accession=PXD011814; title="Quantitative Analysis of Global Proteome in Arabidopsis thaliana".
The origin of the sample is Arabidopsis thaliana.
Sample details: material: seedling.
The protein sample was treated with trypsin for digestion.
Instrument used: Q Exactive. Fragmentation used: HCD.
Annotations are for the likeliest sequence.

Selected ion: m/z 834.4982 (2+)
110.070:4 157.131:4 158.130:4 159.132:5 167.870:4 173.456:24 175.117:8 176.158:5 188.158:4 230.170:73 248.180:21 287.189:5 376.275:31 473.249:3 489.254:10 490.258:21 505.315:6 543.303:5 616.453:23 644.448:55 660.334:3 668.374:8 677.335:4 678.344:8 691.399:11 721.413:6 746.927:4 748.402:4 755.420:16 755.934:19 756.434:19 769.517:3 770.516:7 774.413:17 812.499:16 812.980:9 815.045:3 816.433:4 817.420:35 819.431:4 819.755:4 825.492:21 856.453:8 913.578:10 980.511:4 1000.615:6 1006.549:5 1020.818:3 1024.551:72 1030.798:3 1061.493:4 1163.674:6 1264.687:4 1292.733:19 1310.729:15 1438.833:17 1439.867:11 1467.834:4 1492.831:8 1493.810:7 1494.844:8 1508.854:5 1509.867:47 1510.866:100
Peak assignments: [(376.275, "y1 +K(tmt)"), (505.315, "y2 +E"), (668.374, "y3 +Y"), (755.420, "y4 +S"), (856.453, "y5 +T"), (1024.551, "y7 +PA"), (691.399, "y8(2+) +K(tmt)"), (287.189, "b1 +(tmt)-G"), (644.448, "b2 +K(tmt)"), (913.578, "b5 +PAT"), (1000.615, "b6 +S"), (1163.674, "b7 +Y"), (1292.733, "b8 +E"), (1006.549, "y7-H2O"), (616.453, "a2"), (825.492, "precursor-H2O(2+)"), (230.170, "whole tag")]
Best hit: (tmt)-GK(tmt)PATSYEK(tmt) (confident, 99%)
Mods: a TMT 6/10/11-plex tag on the N-terminus, a TMT 6/10/11-plex tag on K2 and a TMT 6/10/11-plex tag on K9
Formula: C67[13C]12H129N14[15N]3O21
Calculated monoisotopic mass: 1666.9863 Da
Mass error: -2.6 ppm
Matched intensity: 41%
Backbone bonds with an ion: 7 of 8
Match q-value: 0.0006
Measured neutral mass: 1666.982 Da
Order not fixed by the main ion series: P3-A4